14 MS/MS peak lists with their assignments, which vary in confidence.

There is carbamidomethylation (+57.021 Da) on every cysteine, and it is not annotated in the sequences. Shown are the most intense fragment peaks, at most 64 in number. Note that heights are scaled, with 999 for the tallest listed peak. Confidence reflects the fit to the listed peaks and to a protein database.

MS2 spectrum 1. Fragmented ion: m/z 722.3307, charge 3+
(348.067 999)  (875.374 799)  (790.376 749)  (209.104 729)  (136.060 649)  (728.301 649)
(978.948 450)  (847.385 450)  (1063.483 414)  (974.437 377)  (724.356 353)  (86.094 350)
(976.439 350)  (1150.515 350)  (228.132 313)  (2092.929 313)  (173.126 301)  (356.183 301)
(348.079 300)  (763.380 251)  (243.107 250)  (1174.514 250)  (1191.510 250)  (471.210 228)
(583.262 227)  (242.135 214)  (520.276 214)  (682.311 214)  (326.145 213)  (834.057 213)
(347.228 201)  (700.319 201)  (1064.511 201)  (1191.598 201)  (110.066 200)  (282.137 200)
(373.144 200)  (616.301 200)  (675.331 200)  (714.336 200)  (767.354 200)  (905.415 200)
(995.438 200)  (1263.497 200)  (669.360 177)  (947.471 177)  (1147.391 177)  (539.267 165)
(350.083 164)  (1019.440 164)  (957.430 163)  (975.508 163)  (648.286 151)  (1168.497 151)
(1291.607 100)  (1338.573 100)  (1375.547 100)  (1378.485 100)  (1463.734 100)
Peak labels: 675.331 = y6, 790.376 = y7 +D, 976.439 = y8 +W, 1063.483 = y9 +S, 905.415 = y16++, 978.948 = y17++ +F, 209.104 = b2 +AH, 728.301 = b7, 875.374 = b8 +F, 974.437 = b9 +V, 1174.514 = y10-NH3
Shortlist:
* AHFDAGEFVQSWDDDAARK [near certain, 99%]
Mods: none; Stretches of unproven order: A1-H2, D4-E7, D14-K19

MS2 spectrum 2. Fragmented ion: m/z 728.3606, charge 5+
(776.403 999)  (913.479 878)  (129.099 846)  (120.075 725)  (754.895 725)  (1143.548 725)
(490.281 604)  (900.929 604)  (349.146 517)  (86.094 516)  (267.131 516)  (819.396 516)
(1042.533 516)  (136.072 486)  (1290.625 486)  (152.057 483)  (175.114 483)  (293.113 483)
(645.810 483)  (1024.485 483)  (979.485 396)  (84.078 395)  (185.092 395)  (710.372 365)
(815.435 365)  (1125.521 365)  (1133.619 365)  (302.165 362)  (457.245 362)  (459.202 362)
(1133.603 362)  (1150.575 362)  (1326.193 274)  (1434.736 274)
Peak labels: 490.281 = y4, 776.403 = y7 +NAT, 913.479 = y8 +H, 457.245 = y8++, 1042.533 = y9 +E, 1143.548 = y10 +T, 1290.625 = y11 +F, 645.810 = y11++, 819.396 = y14++ +EAF, 900.929 = y15++ +Y, 1133.603 = b10, 1024.485 = y9-H2O, 185.092 = b2-H2O, 1434.736 = b13-H2O, 293.113 = YE internal, 86.094 = imm L/I
Shortlist:
* TTVFVKDLNDFATVNATYEAFFTEHNATFPAR [very likely, 90%]
Mods: none; Stretches of unproven order: T1-D10, F11-T17, E19-F21, N26-T28, F29-R32

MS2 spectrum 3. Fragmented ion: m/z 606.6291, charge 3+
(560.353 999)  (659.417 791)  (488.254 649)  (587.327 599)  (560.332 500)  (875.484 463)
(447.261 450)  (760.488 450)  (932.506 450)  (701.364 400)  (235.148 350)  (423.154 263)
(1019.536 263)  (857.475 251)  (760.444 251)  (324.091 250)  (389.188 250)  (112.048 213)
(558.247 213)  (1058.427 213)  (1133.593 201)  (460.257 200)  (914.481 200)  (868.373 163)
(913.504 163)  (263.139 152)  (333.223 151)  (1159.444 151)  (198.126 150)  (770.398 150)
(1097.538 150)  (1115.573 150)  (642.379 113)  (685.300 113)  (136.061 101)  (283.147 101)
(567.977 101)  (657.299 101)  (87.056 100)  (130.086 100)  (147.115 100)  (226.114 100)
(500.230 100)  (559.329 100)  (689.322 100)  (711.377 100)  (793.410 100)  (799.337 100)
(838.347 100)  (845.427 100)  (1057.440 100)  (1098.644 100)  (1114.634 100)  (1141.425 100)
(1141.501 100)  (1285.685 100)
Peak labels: 147.115 = y1 +K, 447.261 = y4 +NSV, 560.332 = y5 +L, 659.417 = y6 +V, 760.444 = y7 +T, 875.484 = y8 +D, 932.506 = y9 +G, 1019.536 = y10 +S, 1133.593 = y11 +N, 263.139 = b2 +VY, 685.300 = b6, 799.337 = b7 +N, 1058.427 = b10 +SGD, 1159.444 = b11 +T, 130.086 = y1-NH3, 642.379 = y6-NH3, 857.475 = y8-H2O, 914.481 = y9-H2O, 1115.573 = y11-H2O, 389.188 = b4-H3PO4, 488.254 = b5-H3PO4, 587.327 = b6-H3PO4, 701.364 = b7-H3PO4, 868.373 = b8-H2O, 845.427 = b9-H3PO4, 235.148 = a2, 657.299 = a6, 87.056 = imm N
Shortlist:
* VYS(+79.97)GVVNSGDTVLNSVK [near certain, 99%]
Mods: phosphorylation on S3; Stretches of unproven order: V1-Y2, S3-V6, N14-V16

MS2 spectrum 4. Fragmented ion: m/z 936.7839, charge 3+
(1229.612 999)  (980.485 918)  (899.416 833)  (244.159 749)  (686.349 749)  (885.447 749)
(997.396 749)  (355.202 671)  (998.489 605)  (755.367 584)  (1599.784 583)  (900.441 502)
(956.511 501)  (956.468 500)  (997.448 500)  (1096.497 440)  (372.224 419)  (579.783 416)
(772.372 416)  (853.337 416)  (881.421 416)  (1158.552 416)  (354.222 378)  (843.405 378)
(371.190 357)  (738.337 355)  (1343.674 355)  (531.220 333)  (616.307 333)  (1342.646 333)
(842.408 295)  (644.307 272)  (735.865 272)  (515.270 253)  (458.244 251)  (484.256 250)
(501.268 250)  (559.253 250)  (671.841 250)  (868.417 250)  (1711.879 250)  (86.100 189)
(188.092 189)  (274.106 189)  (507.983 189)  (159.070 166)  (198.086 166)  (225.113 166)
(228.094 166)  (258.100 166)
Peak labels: 372.224 = y3 +QPK, 501.268 = y4 +E, 686.349 = y7 +AGG, 853.337 = y8 +S(+79.97), 997.396 = y10 +GS, 515.270 = b4, 644.307 = b5 +E, 772.372 = b6 +Q, 885.447 = b7 +L, 956.468 = b8 +A, 1158.552 = b10 +SD, 579.783 = b10++, 1342.646 = b12 +AL, 671.841 = b12++, 735.865 = b14++ +AG, 1599.784 = b15 +E, 355.202 = y3-NH3, 755.367 = y8-H3PO4, 842.408 = y9-H3PO4, 899.416 = y10-H3PO4, 998.489 = y11-H3PO4, 868.417 = b7-NH3, 616.307 = a5, 274.106 = ASD internal, 531.220 = THYE internal
Shortlist:
* LTHYEQLASDALAGEIVGSS(+79.97)AGGEQPK [very likely, 90%]
* LTHYEQLASDALAGEIVGS(+79.97)SAGGEQPK [long shot, 5%]
Same sequence; the site is what is uncertain.
Mods: phosphorylation on S20; Stretches of unproven order: L1-Y4, S9-D10, A11-L12, A13-G14, I16-V17, G18-S19, A21-G23, Q25-K27

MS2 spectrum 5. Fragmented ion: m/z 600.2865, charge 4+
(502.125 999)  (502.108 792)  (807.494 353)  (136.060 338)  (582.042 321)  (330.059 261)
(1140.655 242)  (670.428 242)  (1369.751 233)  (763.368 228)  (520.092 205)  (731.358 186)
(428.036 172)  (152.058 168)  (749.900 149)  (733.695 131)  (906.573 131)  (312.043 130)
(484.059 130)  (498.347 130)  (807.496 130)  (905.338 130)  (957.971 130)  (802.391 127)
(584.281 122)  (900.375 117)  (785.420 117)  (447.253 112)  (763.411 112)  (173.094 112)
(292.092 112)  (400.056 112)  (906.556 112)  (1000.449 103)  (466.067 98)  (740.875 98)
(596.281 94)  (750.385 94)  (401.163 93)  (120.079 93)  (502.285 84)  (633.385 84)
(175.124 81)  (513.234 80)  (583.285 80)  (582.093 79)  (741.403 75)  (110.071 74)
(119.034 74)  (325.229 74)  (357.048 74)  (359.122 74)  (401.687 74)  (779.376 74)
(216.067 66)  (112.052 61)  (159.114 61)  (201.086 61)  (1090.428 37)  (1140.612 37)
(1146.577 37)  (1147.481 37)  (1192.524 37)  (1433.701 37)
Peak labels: 498.347 = y4, 670.428 = y6 +AT, 807.494 = y7 +H, 906.556 = y8 +V, 1140.655 = y10 +AY, 1369.751 = y12 +ND, 749.900 = y13++ +E, 785.420 = y14++ +A, 201.086 = b2 +AE, 900.375 = b16++, 740.875 = y13-H2O++, 957.971 = y17-H3PO4++, 584.281 = b6-H3PO4, 802.391 = b8-H3PO4, 401.687 = b8-H3PO4++, 173.094 = a2, 359.122 = END internal, 110.071 = imm H, 120.079 = imm F
Shortlist:
* AEGKS(+79.97)EFAENDAYVHATPLIR [near certain, 99%]
Mods: phosphorylation on S5; Stretches of unproven order: A1-E2, G3-F7, N10-D11, A12-Y13, P18-R21

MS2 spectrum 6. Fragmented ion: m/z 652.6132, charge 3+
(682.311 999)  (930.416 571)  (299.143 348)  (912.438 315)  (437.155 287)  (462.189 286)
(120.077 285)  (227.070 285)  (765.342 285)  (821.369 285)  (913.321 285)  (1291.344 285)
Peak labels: 682.311 = y6, 930.416 = y8 +FT, 913.321 = b8, 765.342 = y7-H2O, 227.070 = b2-H2O
Shortlist:
* EDYGFEDGLFTGYDAEK [toss-up, 60%]
* another sequence or form [toss-up, 40%]

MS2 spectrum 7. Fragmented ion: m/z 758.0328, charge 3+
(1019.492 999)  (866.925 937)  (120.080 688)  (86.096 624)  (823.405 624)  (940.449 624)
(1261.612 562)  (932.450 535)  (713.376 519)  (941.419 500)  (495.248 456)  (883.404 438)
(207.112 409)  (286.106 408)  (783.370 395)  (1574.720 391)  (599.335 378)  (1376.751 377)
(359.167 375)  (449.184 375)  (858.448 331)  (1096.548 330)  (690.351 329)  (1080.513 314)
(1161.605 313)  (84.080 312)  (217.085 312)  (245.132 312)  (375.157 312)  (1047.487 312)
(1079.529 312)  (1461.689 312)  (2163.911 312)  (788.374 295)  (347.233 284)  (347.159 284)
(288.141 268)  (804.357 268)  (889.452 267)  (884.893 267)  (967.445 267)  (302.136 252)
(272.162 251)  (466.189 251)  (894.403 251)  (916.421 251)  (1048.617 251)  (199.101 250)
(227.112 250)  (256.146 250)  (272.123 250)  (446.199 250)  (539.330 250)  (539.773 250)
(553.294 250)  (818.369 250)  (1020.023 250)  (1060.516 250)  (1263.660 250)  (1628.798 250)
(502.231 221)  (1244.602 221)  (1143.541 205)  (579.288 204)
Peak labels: 690.351 = y5, 932.450 = y7 +NQ, 1047.487 = y8 +D, 1261.612 = y10 +TL, 1461.689 = y12 +AE, 823.405 = y14++ +AL, 866.925 = y15++ +S, 940.449 = y16++ +F, 1019.492 = y18++ +SA, 1143.541 = y9-NH3, 1244.602 = y10-NH3, 1628.798 = y14-NH3, 207.112 = a2, 272.162 = SAL internal, 302.136 = AET internal, 84.080 = imm K-NH3, 86.096 = imm L/I, 120.080 = imm F
Shortlist:
* FSSAFSALAETLDNQEEREK [very likely, 90%]
Mods: none; Stretches of unproven order: F1-S2, S3-A4, A7-L8, A9-E10, T11-L12, N14-Q15, E16-K20

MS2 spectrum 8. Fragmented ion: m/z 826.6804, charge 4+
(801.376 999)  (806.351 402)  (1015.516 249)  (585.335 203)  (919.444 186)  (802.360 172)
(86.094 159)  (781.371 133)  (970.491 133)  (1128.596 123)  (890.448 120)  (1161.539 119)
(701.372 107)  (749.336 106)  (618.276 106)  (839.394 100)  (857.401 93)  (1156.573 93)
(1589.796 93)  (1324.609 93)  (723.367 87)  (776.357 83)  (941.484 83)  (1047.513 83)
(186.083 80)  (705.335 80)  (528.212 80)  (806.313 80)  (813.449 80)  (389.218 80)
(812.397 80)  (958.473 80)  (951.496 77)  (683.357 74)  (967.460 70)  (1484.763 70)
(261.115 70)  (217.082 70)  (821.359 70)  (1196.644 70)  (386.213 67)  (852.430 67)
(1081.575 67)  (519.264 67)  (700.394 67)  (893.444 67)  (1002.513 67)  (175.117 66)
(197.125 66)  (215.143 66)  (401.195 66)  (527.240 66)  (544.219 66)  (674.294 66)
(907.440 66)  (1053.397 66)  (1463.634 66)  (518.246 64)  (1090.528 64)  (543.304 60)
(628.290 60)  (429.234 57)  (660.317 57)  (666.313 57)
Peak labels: 801.376 = y7, 401.195 = y7++, 1015.516 = y9 +TL, 1128.596 = y10 +I, 907.440 = b9, 1589.796 = b16, 970.491 = y17-NH3++, 776.357 = b8-H2O, 1002.513 = b10-H2O, 86.094 = imm L/I
Shortlist:
* GQTAYSSVILGNVGNQLLTMQITLPADDQQK [toss-up, 60%]
* another sequence or form [toss-up, 40%]

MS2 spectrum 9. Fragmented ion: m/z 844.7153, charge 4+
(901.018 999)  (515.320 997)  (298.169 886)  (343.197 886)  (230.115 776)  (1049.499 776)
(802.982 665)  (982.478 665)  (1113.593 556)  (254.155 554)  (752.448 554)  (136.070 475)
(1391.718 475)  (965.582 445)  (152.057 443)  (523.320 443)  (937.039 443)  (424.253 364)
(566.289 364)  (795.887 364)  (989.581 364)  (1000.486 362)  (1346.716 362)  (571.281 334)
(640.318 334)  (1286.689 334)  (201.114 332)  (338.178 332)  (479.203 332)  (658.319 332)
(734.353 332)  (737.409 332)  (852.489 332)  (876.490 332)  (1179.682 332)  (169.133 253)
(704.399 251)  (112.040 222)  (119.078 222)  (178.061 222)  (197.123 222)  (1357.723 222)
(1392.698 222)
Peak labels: 515.320 = y5, 852.489 = y8 +SHI, 965.582 = y9 +L, 1179.682 = y11 +VD, 901.018 = y18++, 230.115 = b2 +TQ, 343.197 = b3 +L, 1000.486 = b10, 1113.593 = b11 +L, 566.289 = b6-H2O, 982.478 = b10-H2O
Shortlist:
* TQLPSGSELSLYDIAPVTPGVAVDLSHIPTAVK [very likely, 90%]
Mods: none; Stretches of unproven order: T1-Q2, P4-S10, Y12-A15, P16-A22, V23-D24, S26-I28, P29-K33

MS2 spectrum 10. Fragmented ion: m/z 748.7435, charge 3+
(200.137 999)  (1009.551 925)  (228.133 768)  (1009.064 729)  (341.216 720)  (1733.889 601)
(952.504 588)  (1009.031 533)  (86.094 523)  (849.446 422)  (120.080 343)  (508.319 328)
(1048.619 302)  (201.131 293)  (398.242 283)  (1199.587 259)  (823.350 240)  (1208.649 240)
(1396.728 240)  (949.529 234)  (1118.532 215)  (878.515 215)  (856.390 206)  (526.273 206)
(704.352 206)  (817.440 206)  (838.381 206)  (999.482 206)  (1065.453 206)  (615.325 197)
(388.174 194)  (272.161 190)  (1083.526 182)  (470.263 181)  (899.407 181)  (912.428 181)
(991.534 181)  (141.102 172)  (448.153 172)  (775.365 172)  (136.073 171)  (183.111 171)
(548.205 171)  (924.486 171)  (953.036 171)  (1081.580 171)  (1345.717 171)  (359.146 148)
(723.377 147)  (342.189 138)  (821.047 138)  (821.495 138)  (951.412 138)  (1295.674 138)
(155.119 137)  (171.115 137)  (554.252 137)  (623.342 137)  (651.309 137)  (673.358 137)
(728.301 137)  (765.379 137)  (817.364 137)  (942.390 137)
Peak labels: 508.319 = y4, 623.342 = y5 +D, 878.515 = y8 +GVV, 949.529 = y9 +A, 1048.619 = y10 +V, 1208.649 = y11 +C, 1345.717 = y12 +H, 673.358 = y12++, 1733.889 = y16, 952.504 = y18++ +GI, 1009.031 = y19++ +L, 228.133 = b2 +NL, 341.216 = b3 +L, 398.242 = b4 +G, 1295.674 = b12, 200.137 = a2, 171.115 = LG internal, 272.161 = GIT internal, 86.094 = imm L/I, 136.073 = imm Y
Shortlist:
* NLLGITTSVHCVAGVVDYVVK [near certain, 99%]
Mods: only the fixed ones; Stretches of unproven order: N1-L2, T6-V9, G14-V16, Y18-K21

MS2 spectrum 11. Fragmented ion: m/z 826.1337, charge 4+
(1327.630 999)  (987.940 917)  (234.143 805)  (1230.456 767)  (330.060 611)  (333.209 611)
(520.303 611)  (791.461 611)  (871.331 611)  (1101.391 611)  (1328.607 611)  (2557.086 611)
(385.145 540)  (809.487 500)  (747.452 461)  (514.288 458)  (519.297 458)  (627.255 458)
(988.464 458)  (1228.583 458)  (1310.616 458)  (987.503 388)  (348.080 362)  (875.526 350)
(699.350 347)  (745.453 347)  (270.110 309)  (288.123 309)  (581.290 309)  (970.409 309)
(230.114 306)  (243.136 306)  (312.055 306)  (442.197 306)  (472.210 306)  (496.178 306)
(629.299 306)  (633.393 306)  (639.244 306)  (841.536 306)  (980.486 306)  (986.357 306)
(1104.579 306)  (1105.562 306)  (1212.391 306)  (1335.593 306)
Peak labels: 234.143 = y2 +SK, 333.209 = y3 +V, 519.297 = y4 +W, 745.453 = y6 +II, 1104.579 = y9 +DDE, 987.940 = y17++, 1327.630 = b11, 2557.086 = b22, 980.486 = b8-H2O, 1310.616 = b11-NH3, 270.110 = PGD internal
Shortlist:
* TKQPEDWLDDVPGDDIEDEDDEIIWVSK [toss-up, 60%]
* another sequence or form [toss-up, 40%]

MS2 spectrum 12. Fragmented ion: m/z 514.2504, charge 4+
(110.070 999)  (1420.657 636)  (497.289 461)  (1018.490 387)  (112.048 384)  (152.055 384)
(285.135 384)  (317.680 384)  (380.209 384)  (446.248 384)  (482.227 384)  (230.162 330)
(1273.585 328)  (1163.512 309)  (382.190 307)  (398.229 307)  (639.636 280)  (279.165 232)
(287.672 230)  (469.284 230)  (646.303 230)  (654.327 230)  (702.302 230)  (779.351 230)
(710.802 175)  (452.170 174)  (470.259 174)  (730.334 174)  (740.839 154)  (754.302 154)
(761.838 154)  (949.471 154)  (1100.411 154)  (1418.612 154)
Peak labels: 230.162 = y3++ +RRK, 287.672 = y4++ +D, 646.303 = y10++, 1420.657 = y11 +E, 779.351 = y12++ +H, 639.636 = y15+++ +FLV, 285.135 = b2 +HF, 497.289 = b4 +LV, 317.680 = b5++ +H, 279.165 = y4-NH3++, 1273.585 = y10-H2O, 702.302 = y11-NH3++, 380.209 = b3-H2O, 110.070 = imm H
Shortlist:
* HFLVHETQEEDDDRRK [very likely, 90%]
Mods: none; Stretches of unproven order: L3-V4, T7-D12, R14-K16

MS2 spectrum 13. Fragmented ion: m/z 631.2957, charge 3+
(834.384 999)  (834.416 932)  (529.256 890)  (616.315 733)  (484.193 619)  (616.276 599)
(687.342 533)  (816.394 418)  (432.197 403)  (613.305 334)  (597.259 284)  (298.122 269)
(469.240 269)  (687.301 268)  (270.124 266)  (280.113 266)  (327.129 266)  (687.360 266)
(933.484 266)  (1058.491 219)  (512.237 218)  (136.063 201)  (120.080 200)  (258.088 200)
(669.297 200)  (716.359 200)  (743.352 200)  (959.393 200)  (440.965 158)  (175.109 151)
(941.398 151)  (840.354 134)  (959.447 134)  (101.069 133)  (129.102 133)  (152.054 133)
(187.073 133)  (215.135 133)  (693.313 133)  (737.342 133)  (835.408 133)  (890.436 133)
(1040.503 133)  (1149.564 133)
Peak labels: 432.197 = y3 +PCR, 529.256 = y4 +P, 616.276 = y5 +S, 834.384 = y7 +FA, 959.393 = b8, 1058.491 = b9 +V, 512.237 = y4-NH3, 669.297 = y6-H2O, 816.394 = y7-H2O, 687.342 = y12-NH3++, 298.122 = b2-H2O, 597.259 = b5-H2O, 840.354 = b7-H2O, 941.398 = b8-H2O, 258.088 = PC internal, 101.069 = imm Q, 120.080 = imm F
Shortlist:
* EWEGLQDTVFASPPCR [very likely, 90%]
Mods: only the fixed ones; Stretches of unproven order: E1-T8, F10-A11, P14-R16

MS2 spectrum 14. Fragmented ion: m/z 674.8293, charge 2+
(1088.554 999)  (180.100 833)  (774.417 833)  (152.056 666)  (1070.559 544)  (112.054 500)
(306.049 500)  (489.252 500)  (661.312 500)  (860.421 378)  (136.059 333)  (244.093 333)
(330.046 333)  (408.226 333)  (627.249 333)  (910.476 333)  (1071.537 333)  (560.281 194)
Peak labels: 560.281 = y5, 774.417 = y7 +LT, 1088.554 = y10 +ENA, 860.421 = b8
Shortlist:
* IM(+15.99)ENALTANNNK [very likely, 90%]
Mods: oxidation on M2; Stretches of unproven order: I1-M2, E3-A5, L6-T7, N9-K12

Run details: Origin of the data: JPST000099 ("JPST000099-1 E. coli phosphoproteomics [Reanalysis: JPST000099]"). Taxon: Escherichia coli. The proteins had been digested by trypsin. The instrument in this experiment was TripleTOF 5600.